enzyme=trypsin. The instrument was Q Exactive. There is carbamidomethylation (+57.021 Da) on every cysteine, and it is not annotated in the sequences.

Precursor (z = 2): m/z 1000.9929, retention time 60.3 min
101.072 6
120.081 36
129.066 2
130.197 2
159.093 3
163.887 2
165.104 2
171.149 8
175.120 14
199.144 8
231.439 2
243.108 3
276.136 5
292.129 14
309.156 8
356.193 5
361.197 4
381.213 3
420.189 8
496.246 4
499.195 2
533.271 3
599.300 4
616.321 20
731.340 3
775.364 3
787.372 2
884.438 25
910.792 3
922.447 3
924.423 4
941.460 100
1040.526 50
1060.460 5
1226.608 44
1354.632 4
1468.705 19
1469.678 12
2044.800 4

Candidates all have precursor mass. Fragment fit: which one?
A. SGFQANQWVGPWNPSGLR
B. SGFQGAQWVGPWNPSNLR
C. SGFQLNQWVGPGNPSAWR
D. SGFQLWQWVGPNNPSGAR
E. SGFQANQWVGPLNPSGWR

C, peptide SGFQLNQWVGPGNPSAWR.

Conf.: 0.99
Matched peaks: 941.460 [y(9)]; 1040.526 [y(10)]; 1226.608 [y(11)]; 120.081 [Imm-F]; 884.438 [y(8)]; 616.321 [y(5)]; 1468.705 [y(13)]; 175.120 [y(1)]; 292.129 [b(3)]; 420.189 [b(4)]; 101.072 [Imm-Q]; 356.193 [internal-QLN]; 276.136 [internal-FQ]; 361.197 [y(2)]; 599.300 [y(5)-NH3]; 924.423 [y(9)-NH3]; 243.108 [internal-NQ]; 159.093 [Imm-W]; 533.271 [b(5)]; 775.364 [b(7)]